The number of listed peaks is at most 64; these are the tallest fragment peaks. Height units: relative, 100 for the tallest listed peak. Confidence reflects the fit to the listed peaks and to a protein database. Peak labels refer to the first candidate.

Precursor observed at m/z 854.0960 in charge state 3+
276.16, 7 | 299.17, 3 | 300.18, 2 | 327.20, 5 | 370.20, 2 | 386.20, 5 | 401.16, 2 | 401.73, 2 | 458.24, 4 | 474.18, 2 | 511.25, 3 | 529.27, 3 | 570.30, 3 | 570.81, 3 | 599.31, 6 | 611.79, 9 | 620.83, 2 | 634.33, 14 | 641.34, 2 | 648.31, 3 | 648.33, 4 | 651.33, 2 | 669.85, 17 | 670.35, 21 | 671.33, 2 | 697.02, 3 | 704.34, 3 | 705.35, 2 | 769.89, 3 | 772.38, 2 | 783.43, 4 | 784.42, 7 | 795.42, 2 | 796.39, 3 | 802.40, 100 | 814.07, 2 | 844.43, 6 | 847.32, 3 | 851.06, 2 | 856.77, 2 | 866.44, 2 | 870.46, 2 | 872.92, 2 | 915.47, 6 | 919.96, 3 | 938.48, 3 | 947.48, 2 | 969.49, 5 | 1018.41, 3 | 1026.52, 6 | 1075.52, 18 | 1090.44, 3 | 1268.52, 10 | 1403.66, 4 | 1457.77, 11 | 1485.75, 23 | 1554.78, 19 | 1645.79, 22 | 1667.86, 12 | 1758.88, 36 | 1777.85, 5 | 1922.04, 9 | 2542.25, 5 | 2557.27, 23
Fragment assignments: 276.16 -> y2, 648.33 -> y6, 705.35 -> y7, 802.40 -> y8, 915.47 -> y9, 458.24 -> y9^2, 1075.52 -> y10, 611.79 -> y11^2, 796.39 -> y15^2, 1777.85 -> y17, 386.20 -> b4, 599.31 -> b7, 670.35 -> b8, 783.43 -> b9, 969.49 -> b11, 1026.52 -> b12, 570.30 -> b13^2, 634.33 -> b14^2, 669.85 -> b15^2, 1485.75 -> b16, 1645.79 -> b17, 1758.88 -> b18, 1403.66 -> y13-H2O, 511.25 -> b6-NH3, 919.96 -> b19-NH3^2, 1457.77 -> a16, 299.17 -> int. GLQ, 570.81 -> b13^2 isotope
Best hit: KAADAAAAIGEGLQAFC[+57.0215]IPGSVADTR
Chance of being right: 99%
Other possibilities: none close
PTMs: carbamidomethylation on C17; Molecular formula: C109H178N32O37S; Calculated mass: 2559.2751 Da; Mass error: -3.5 ppm; Intensity explained: 68%; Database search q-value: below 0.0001; Stretches of unproven order: K1-D4, G10-E11, S21-D24, T25-R26

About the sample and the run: enzyme=trypsin.